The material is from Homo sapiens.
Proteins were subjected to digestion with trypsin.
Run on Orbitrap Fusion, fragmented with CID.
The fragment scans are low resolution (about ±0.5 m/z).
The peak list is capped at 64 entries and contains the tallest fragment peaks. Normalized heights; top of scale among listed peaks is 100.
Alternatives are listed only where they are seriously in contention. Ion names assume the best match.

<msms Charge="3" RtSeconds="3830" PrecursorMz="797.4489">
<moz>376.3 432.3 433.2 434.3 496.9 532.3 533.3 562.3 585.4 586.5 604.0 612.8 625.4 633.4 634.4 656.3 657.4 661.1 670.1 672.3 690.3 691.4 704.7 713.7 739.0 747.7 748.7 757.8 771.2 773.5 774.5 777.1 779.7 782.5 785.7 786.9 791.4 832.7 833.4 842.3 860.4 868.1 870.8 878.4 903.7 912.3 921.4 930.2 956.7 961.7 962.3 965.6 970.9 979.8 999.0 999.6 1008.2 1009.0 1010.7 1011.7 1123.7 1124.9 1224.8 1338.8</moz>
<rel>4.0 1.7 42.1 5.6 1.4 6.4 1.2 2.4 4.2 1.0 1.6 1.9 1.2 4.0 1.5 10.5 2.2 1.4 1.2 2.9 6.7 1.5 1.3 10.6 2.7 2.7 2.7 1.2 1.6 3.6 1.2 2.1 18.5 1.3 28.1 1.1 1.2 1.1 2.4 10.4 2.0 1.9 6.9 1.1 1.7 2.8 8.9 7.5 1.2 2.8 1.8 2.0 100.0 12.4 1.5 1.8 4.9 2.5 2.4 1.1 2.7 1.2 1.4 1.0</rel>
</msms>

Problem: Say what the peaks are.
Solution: y1 = 376.3, y2 = 433.2, y3 = 532.3, y4 = 633.4, y5 = 690.3, b3 = 585.4, b4 = 656.3, b7 = 1010.7, b8 = 1123.7, b8++ = 562.3, b11++ = 713.7, b16++ = 930.2, b17++ = 979.8, b18++ = 1008.2, y5-H2O = 672.3, y6-H2O = 773.5, b14-H2O++ or b14-NH3++ = 842.3, b16-H2O++ or b16-NH3++ = 921.4, b17-H2O++ or b17-NH3++ = 970.9, y2 iso1 = 434.3, y3 iso1 = 533.3, b3 iso1 = 586.5, y4 iso1 = 634.4, b4 iso1 = 657.4, y5 iso1 = 691.4, y6-H2O iso1 = 774.5, b7 iso1 = 1011.7, b8 iso1 = 1124.9

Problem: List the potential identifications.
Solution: [+229.1629]-NLQAPSK[+42.0106]LTNSSSTGTVGK[+229.1629]
Probability: 0.99

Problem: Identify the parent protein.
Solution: Ubinuclein-2 (UBN2, Q6ZU65), residues 1142 to 1160.

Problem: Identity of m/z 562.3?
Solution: The peak at m/z 562.3 is the ion b8++, which here means the first 8 residues (NLQAPSKL), charge 2+.